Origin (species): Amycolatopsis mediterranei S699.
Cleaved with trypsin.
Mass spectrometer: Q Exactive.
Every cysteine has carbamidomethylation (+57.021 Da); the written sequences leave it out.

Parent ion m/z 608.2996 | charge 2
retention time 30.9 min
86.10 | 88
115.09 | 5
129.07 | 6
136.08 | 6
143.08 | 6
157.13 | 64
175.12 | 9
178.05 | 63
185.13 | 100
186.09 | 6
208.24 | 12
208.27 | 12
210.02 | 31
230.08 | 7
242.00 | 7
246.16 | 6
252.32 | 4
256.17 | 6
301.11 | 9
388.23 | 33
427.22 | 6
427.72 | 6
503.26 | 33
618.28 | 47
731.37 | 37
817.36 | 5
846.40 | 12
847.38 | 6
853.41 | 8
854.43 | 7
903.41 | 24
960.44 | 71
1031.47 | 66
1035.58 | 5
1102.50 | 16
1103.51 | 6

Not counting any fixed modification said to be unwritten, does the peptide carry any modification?
No, there is none to report.

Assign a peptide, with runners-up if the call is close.
LAAGGDLDDAAAR, secure, 99%

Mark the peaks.
86.10,imm(L/I)
115.09,int AA-CO
129.07,int AG
143.08,int AA
157.13,a2
175.12,y1
185.13,b2
186.09,int AGG
230.08,int GGD
246.16,y2
256.17,b3
301.11,int AGGD
388.23,y4
503.26,y5
618.28,y6
731.37,y7
846.40,y8
903.41,y9
960.44,y10
1031.47,y11
1102.50,y12

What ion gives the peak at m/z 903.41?
The ion y9 accounts for m/z 903.41: the last 9 residues (GDLDDAAAR), charge 1+.